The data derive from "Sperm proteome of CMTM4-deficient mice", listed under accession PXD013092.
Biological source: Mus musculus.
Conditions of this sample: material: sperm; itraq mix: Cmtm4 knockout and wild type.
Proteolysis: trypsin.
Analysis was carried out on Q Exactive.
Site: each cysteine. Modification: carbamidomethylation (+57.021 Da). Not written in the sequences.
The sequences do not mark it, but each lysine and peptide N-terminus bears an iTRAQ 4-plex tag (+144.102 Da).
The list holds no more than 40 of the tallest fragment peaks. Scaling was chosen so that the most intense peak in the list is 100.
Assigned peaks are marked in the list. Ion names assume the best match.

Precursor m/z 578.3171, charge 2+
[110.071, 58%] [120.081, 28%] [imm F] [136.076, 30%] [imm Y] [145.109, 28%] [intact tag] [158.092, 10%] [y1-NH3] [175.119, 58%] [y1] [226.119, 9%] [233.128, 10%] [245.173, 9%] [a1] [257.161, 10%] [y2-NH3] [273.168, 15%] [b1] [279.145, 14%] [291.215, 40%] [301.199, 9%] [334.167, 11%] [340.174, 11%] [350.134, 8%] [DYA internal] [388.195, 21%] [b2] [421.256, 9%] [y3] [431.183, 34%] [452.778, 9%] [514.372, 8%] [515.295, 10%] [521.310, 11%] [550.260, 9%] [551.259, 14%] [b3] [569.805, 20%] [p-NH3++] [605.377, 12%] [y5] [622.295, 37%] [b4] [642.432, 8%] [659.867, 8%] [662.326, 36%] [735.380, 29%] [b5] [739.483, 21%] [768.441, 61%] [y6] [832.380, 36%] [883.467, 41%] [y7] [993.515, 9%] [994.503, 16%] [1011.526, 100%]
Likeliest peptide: QDYALFVR
Confidence: confident
Calculated monoisotopic mass: 1154.6206 Da
Backbone bonds with an ion: 6 of 7
Source protein: Cilia and flagella-associated protein 47 (Cfap47, A0A0G2JEB6)
Location: 346-353
Protein's organism: Mus musculus
Neutral mass: 1154.620 Da
Order not shown by the fragments: F6-V7